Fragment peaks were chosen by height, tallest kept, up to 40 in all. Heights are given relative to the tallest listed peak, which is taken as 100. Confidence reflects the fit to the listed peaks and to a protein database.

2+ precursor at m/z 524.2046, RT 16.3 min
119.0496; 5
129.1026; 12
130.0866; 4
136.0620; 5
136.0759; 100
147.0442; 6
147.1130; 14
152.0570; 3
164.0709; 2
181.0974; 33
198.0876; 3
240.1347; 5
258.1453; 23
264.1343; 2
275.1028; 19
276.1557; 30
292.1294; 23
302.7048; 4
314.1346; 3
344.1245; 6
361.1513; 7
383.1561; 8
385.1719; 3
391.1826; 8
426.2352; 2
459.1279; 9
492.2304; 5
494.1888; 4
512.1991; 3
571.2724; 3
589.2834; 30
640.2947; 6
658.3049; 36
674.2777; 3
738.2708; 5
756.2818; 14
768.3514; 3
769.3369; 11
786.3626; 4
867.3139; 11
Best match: YQS(ph)PTDEK
P(correct): 0.99
Not ruled out: none in contention
Modified residues: phosphorylation on S3
Elemental formula: C41H63N10O20P
Calculated monoisotopic mass: 1046.3958 Da
Precursor error: -1.1 ppm
Protein match: Microtubule-associated protein 1B (MAP1B, P46821)
Residues: 1337-1344
Precursor neutral mass: 1046.395 Da
Termini: one end was not made by the enzyme
Order not shown by the fragments: Y1-Q2
Assigned peaks: y1-H2O 129.10, y1-NH3 130.09, immonium Y 136.08, y1 147.11, y2-H2O 258.15, a2 264.13, b2-NH3 275.10, y2 276.16, b2 292.13, int PTD 314.13, b3-H3PO4 361.15, y3 391.18, b3 459.13, y4 492.23, y5-H2O 571.27, y5 589.28, y6-H3PO4 658.30, b6-H3PO4 674.28, y6-H2O 738.27, y6 756.28, y7-H3PO4 786.36, y7-NH3 867.31

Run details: Sample species: Homo sapiens. Sample details: material: brain tissue, CA1 field of hippocampus; clinical group: Alzheimer's disease (Braak stage III-IV); extract: Fe(III)-IMAC phosphopeptide enrichment. Proteolysis: trypsin. The mass spectrometer used was Q Exactive HF, with HCD as the fragmentation method.